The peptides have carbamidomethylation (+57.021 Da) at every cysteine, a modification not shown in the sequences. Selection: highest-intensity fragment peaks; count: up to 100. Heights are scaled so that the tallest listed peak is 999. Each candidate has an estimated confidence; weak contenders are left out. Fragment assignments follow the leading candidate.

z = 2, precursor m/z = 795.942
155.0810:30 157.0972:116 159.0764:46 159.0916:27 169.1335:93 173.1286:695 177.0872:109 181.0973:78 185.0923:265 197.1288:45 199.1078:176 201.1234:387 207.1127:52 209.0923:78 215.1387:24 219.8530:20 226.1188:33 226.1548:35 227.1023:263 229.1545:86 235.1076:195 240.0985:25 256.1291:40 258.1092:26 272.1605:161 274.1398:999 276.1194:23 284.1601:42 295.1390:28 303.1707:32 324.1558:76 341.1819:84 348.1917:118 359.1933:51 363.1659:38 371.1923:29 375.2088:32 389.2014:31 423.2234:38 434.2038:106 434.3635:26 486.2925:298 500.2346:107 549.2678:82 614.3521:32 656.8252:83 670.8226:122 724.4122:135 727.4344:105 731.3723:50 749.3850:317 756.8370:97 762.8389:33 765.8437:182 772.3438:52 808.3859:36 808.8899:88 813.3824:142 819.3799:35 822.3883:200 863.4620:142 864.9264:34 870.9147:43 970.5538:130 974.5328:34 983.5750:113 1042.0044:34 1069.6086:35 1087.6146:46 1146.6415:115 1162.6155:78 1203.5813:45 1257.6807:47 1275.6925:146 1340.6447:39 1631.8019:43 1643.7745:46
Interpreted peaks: 229.15 is y2 +LP, 201.12 is b2 +SI, 272.16 is b3 +A, 359.19 is b4 +S, 749.39 is b7 +FKD, 974.53 is b9 +PK, 1087.61 is b10 +I, 1275.69 is b12 +ST, 727.43 is y7-H2O, 341.18 is b4-H2O, 731.37 is b7-H2O, 1069.61 is b10-H2O, 1257.68 is b12-H2O, 173.13 is a2, 258.11 is internal STS-H2O, 276.12 is internal STS, 389.20 is internal ISTS, 614.35 is internal PKISTS
Shortlist:
#1 SIASFKDPKISTSLP	high
PTMs: none
Molecular formula: C72H119N17O23
Monoisotopic mass: 1589.8665 Da
Cleavages seen: 8 of 14
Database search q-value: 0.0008
Protein's organism: Mus musculus
Observed mass: 1589.869 Da
Residues whose order the peaks leave open: S1-I2, F5-D7, P8-K9, S11-T12, L14-P15

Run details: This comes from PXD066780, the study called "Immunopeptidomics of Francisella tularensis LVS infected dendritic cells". No enzymatic digestion preceded the measurement of these peptides. Source instrument: Q Exactive.